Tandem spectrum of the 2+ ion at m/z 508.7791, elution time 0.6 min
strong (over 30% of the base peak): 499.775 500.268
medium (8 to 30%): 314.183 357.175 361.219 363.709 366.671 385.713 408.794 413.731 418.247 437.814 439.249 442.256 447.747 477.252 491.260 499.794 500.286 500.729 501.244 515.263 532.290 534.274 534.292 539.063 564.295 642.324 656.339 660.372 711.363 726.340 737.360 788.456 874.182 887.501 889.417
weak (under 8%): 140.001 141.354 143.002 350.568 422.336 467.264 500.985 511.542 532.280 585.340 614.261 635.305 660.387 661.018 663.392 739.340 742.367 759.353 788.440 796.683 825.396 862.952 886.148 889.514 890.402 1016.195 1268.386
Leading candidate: EVQKNGRVS (very strong, 99%)
PTMs: none
Monoisotopic mass: 1015.5411 Da
Intensity explained: 39%
Cleavages seen: 6 of 8
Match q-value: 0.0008
From protein: Arginase-1 (Arg1, Q61176)
Location: 86-94
Observed mass: 1015.544 Da
Annotation: 361.219 is y3 | 418.247 is y4 | 532.280 is y5 | 660.372 is y6 | 788.440 is y7 | 887.501 is y8 | 357.175 is b3 | 656.339 is b6 | 515.263 is y5-NH3 | 385.713 is y7-H2O²⁺ | 467.264 is b4-H2O | 447.747 is b8-NH3²⁺ | 499.775 is parent-H2O²⁺ | 500.268 is parent-NH3²⁺

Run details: The material is from Mus musculus. Conditions of this sample: material: liver; extract: endogenous peptide extract. Protease treatment was omitted before the peptides were measured. The instrument used was timsTOF HT.